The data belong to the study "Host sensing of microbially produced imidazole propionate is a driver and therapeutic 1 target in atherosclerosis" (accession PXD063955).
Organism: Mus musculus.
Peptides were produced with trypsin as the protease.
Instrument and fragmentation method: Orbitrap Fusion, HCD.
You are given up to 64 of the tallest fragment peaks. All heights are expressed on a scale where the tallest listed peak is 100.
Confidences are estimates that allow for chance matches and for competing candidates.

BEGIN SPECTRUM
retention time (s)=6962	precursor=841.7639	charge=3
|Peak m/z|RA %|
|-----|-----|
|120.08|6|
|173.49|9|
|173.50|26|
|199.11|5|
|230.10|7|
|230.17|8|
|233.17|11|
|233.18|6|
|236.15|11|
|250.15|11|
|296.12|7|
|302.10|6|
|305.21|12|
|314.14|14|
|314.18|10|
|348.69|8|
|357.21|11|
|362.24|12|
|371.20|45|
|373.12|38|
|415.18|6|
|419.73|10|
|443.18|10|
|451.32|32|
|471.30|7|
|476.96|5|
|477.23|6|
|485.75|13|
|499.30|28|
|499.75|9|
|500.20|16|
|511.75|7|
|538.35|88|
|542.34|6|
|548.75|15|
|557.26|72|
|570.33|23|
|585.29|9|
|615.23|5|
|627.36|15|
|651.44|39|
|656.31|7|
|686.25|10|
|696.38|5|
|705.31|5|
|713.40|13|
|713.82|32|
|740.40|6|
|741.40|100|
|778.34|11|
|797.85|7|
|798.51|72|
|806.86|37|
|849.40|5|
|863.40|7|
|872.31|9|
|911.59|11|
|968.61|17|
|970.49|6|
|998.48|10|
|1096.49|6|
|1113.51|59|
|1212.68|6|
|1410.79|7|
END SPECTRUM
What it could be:
* (tmtpro)-GHAGNPC(cam)DPTDEGIFISK(tmtpro) 0.99
Formula: C97[13C]14H173N25[15N]4O35S | Precursor error: -0.9 ppm | Matched intensity: 85% | Bonds covered: 16 of 17 | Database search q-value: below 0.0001 | Observed mass: 2522.270 Da | Stretches of unproven order: P9-T10
Interpreted peaks:
* 451.32 = y1
* 538.35 = y2
* 651.44 = y3
* 798.51 = y4
* 911.59 = y5
* 968.61 = y6
* 1212.68 = y8
* 1410.79 = y10
* 362.24 = b1
* 499.30 = b2
* 250.15 = b2(2+)
* 570.33 = b3
* 627.36 = b4
* 314.18 = b4(2+)
* 741.40 = b5
* 371.20 = b5(2+)
* 419.73 = b6(2+)
* 998.48 = b7
* 499.75 = b7(2+)
* 1113.51 = b8
* 557.26 = b8(2+)
* 656.31 = b10(2+)
* 713.82 = b11(2+)
* 778.34 = b12(2+)
* 806.86 = b13(2+)
* 863.40 = b14(2+)
* 1096.49 = b8-NH3
* 548.75 = b8-NH3(2+)
* 705.31 = b11-NH3(2+)
* 797.85 = b13-H2O(2+)
* 471.30 = a2
* 542.34 = a3
* 713.40 = a5
* 970.49 = a7
* 199.11 = internal PT
* 296.12 = internal DPT-H2O
* 302.10 = internal DEG
* 314.14 = internal DPT
* 373.12 = internal PC(cam)D
* 415.18 = internal DEGI
* 443.18 = internal PTDE
* 500.20 = internal PTDEG
* 686.25 = internal PC(cam)DPTD
* 120.08 = F immonium
* 305.21 = cleaved tag